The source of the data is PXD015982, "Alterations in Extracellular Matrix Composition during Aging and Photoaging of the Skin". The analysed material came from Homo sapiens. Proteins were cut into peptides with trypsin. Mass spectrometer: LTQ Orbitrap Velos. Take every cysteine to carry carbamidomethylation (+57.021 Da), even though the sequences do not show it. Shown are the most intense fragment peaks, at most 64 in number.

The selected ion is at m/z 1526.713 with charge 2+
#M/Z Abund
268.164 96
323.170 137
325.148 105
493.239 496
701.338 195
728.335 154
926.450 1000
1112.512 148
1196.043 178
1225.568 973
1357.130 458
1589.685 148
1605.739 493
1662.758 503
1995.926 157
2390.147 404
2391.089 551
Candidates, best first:
1. GLP(+15.99)GPP(+15.99)GAPGPQGFQGPPGEP(+15.99)GEPGASGPMGPR - 20%
2. GLPGPP(+15.99)GAP(+15.99)GPQGFQGPPGEP(+15.99)GEPGASGPMGPR - 15%
3. none of these - 65%
Same sequence; the site is what is uncertain.
Ion assignments for the leading candidate: 323.170 -> b4-H2O; 325.148 -> internal GPP(+15.99)G; 493.239 -> internal PP(+15.99)GAPG; 701.338 -> y7; 926.450 -> y10; 1112.512 -> y12; 1225.568 -> y13; 1605.739 -> y17; 1662.758 -> y18